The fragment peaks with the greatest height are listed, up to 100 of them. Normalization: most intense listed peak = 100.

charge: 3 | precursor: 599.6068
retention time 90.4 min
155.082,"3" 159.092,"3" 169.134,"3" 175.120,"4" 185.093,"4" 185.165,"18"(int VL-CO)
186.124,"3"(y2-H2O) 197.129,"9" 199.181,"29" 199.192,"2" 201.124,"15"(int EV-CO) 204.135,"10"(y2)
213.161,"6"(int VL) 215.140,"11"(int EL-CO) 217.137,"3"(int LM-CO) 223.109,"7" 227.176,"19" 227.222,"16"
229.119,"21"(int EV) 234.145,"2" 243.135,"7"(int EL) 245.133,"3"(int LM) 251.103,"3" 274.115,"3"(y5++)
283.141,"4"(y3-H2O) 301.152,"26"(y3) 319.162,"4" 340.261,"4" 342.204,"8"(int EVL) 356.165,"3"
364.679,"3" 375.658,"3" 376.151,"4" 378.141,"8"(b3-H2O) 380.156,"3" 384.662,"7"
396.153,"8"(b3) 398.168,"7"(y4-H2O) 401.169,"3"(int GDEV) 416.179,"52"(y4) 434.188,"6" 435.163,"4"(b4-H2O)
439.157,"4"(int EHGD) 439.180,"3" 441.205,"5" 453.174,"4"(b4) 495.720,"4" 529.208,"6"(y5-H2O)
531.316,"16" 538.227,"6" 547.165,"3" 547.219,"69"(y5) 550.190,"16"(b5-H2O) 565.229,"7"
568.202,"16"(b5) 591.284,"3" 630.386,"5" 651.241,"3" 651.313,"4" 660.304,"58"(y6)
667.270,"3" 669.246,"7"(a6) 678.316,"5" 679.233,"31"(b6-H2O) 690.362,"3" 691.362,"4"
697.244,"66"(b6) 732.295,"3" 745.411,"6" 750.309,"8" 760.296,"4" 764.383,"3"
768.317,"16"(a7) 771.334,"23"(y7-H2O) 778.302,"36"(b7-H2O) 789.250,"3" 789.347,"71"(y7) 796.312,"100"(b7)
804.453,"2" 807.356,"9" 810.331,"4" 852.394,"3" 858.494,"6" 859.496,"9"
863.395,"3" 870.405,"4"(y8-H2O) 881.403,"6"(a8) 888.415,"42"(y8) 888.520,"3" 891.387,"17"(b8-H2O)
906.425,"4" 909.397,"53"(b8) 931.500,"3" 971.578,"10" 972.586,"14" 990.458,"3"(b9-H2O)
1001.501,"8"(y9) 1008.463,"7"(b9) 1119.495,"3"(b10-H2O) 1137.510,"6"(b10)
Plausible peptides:
1. EEHGDEVLVELMDN[-17.0265]GK, moderate
Measured neutral mass: 1795.799 Da

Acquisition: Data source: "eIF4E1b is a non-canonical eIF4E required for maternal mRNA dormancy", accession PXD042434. The sample was obtained from Danio rerio. Digestion protease: trypsin. MS/MS fragmentation: HCD.